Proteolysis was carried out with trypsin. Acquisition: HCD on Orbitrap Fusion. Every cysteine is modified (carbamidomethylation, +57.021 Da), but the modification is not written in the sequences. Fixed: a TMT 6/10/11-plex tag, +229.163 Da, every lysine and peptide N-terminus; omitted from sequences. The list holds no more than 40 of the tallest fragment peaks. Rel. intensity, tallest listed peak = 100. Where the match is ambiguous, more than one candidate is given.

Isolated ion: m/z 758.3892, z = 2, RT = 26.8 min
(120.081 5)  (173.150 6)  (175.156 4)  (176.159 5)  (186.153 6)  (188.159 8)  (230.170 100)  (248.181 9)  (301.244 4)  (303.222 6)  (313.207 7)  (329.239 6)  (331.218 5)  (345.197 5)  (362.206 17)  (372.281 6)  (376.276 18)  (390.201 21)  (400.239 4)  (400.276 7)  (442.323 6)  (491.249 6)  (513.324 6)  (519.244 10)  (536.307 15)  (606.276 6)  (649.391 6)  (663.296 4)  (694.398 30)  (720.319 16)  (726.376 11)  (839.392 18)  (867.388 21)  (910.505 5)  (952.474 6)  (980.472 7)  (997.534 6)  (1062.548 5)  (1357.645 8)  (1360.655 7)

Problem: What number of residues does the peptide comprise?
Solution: Length: 9 residues.

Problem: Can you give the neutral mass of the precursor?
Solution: Take the m/z, subtract 1.00728, multiply what remains by 2, and you get 1514.764 Da.

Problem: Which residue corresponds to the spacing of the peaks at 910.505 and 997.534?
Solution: A gap of 87.029 fits serine (S), residue mass 87.032.

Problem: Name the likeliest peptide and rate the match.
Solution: CESGGFICK (prob. 99%)

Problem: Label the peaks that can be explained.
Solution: 120.081 = imm(F); 230.170 = intact tag; 362.206 = a1; 376.276 = y1; 390.201 = b1; 491.249 = a2; 519.244 = b2; 536.307 = y2; 606.276 = b3; 649.391 = y3; 663.296 = b4; 720.319 = b5; 839.392 = a6; 867.388 = b6; 910.505 = y6; 952.474 = a7; 980.472 = b7; 997.534 = y7

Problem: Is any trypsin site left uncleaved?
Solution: None.

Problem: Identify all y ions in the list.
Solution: y1, y2, y3, y6 and y7.